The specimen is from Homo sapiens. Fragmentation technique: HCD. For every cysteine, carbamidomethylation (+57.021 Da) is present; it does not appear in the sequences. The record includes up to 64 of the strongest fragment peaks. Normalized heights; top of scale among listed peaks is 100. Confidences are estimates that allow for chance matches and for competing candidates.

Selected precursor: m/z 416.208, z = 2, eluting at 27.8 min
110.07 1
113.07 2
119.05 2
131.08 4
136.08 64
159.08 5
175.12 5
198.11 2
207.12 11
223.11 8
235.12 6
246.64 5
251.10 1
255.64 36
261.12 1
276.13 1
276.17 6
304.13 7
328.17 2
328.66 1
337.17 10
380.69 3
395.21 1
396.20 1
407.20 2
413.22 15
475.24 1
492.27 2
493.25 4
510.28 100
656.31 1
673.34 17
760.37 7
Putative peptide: ASYPHTR
How sure: confident, 99%
Elemental formula: C36H54N12O11 | Cleavages seen: 6 of 6
Labelled peaks:
- 110.07: immonium H
- 131.08: a2
- 136.08: immonium Y
- 159.08: b2
- 175.12: y1
- 223.11: internal SY-CO
- 235.12: internal PH
- 246.64: y4-H2O^2
- 251.10: internal SY
- 255.64: y4^2
- 261.12: internal YP
- 276.17: y2
- 304.13: b3-H2O
- 328.17: y5-H2O^2
- 328.66: y5-NH3^2
- 337.17: y5^2
- 380.69: y6^2
- 395.21: y3-H2O
- 396.20: y3-NH3
- 407.20: parent-H2O^2
- 413.22: y3
- 492.27: y4-H2O
- 493.25: y4-NH3
- 510.28: y4
- 656.31: y5-NH3
- 673.34: y5
- 760.37: y6